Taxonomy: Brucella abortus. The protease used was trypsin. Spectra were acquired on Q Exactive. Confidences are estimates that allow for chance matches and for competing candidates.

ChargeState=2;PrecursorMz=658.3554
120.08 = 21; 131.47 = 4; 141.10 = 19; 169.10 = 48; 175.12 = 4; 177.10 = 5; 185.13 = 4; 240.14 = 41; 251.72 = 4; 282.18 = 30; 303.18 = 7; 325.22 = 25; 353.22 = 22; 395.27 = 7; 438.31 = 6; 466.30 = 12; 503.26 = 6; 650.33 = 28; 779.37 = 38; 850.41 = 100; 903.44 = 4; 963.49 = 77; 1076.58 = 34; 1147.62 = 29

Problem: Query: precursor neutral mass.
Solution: 1314.696 Da, obtained as 2 × (m/z − 1.00728).

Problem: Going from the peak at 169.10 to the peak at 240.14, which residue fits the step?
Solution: Observed difference: 71.04. Matching residue: alanine (A). Residue mass: 71.04.

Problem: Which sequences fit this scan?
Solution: APALLAEFAEAGR
Estimated confidence: firm

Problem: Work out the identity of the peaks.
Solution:
  850.41 y8
  963.49 y9
  169.10 b2
  240.14 b3
  779.37 y7
  1076.58 y10
  282.18 internal PAL
  1147.62 y11
  650.33 y6
  325.22 a4
  353.22 b4
  120.08 imm(F)
  141.10 a2
  466.30 b5
  395.27 internal PALL
  303.18 y3
  438.31 a5
  503.26 y5
  175.12 y1
  185.13 internal AL